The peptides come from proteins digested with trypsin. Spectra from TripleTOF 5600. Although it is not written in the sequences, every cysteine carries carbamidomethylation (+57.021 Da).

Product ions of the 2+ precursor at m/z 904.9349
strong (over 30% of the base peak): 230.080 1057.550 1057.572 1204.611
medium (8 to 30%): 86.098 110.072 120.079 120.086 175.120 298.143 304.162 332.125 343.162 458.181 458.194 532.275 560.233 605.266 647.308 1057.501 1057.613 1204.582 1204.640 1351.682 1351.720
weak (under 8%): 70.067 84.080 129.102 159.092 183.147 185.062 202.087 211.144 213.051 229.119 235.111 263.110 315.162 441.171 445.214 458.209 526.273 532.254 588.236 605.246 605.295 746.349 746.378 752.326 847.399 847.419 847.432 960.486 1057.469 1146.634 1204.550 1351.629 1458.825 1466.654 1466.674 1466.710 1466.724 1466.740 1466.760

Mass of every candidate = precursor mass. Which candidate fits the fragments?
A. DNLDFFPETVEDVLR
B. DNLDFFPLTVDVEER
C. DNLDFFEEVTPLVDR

Final answer: B, DNLDFFPLTVDVEER.

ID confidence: 0.99
Assigned peaks:
y1 175.120
y2 304.162
y4 532.275
y5 647.308
y6 746.378
y7 847.419
y8 960.486
y9 1057.550
y10 1204.611
y11 1351.682
y12 1466.710
b2 230.080
b3 343.162
b4 458.194
b5 605.266
b6 752.326
b2-NH3 213.051
b5-NH3 588.236
a3 315.162
int. PL 211.144
int. LD 229.119
imm. P 70.067
imm. L/I 86.098
imm. F 120.079